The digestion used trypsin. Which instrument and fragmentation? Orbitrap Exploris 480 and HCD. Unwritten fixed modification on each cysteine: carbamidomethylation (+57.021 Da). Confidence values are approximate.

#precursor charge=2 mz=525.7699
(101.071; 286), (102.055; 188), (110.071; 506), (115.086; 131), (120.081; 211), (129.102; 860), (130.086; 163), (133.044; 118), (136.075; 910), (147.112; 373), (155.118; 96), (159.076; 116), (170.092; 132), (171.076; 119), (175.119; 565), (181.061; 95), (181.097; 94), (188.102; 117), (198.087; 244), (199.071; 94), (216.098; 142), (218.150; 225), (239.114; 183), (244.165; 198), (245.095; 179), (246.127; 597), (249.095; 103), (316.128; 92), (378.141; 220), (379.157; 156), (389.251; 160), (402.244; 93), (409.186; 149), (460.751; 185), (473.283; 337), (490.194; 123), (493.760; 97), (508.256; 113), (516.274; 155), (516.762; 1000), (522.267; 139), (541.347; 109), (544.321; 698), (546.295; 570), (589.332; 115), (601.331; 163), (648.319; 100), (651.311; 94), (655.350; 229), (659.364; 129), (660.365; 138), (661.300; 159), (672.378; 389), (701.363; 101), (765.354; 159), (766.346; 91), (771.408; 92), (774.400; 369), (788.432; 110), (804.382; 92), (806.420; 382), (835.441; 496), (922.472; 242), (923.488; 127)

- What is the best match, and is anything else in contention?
  QSYQAANLR
Certainty: 0.99
Next best: -

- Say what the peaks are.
  516.762 precursor-H2O++
136.075 immonium Y
544.321 y5
175.119 y1
835.441 y7
672.378 y6
473.283 y4
101.071 a1
198.087 b2-H2O
922.472 y8
655.350 y6-NH3
379.157 b3
216.098 b2
490.194 b4-NH3
188.102 a2
199.071 b2-NH3
402.244 y3
Likely co-fragmented peptide: ASENELSM(+15.99)R, 2+, precursor 526.74. Ions: b2 159.076, y3 409.186, y4 522.267, y5 651.311, y6 765.354